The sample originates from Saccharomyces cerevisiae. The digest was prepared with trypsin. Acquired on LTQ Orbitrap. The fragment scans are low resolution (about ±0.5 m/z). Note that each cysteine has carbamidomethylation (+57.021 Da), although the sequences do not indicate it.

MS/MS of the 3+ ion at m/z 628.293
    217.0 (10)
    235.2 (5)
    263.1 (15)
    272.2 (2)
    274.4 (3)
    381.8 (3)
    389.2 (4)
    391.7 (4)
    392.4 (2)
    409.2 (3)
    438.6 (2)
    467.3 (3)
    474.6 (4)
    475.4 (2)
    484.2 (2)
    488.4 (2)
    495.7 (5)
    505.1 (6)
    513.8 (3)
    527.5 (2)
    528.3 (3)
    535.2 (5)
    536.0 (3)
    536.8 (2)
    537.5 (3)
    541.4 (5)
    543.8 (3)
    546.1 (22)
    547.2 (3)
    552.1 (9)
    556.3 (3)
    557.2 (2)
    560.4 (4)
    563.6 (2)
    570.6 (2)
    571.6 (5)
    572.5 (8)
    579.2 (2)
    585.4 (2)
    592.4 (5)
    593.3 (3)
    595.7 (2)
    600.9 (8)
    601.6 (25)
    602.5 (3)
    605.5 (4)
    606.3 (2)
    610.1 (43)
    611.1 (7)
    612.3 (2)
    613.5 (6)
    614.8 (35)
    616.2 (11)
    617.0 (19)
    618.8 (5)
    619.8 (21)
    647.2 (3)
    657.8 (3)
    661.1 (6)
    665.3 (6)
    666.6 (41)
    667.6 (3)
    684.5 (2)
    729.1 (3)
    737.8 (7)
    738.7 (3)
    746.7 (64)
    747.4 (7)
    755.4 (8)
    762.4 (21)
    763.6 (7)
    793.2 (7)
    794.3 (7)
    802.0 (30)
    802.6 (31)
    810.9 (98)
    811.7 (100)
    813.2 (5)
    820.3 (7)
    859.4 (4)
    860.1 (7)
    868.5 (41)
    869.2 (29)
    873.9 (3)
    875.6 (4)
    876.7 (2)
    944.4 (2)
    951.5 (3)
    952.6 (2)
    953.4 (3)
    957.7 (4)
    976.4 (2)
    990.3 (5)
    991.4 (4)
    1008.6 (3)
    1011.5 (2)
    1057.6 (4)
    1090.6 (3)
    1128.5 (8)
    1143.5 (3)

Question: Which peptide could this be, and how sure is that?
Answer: FDECIQNTITDHYVK
Assignment confidence: 99%

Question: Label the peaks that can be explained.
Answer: 263.1 -> b2 | 409.2 -> y3 | 546.1 -> y9++ or y4 | 552.1 -> b4 | 600.9 -> y10-H2O++ | 610.1 -> y10++ | 665.3 -> b5 | 666.6 -> y11++ | 746.7 -> y12++ | 762.4 -> y6 | 763.6 -> y6 iso1 | 793.2 -> b6 | 802.0 -> y13-H2O++ | 810.9 -> y13++ | 868.5 -> y14++ | 869.2 -> b14++ | 875.6 -> y7 | 876.7 -> y7 iso1 | 976.4 -> y8 | 1090.6 -> y9

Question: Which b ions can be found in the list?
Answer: b2, b4, b5, b6 and b14.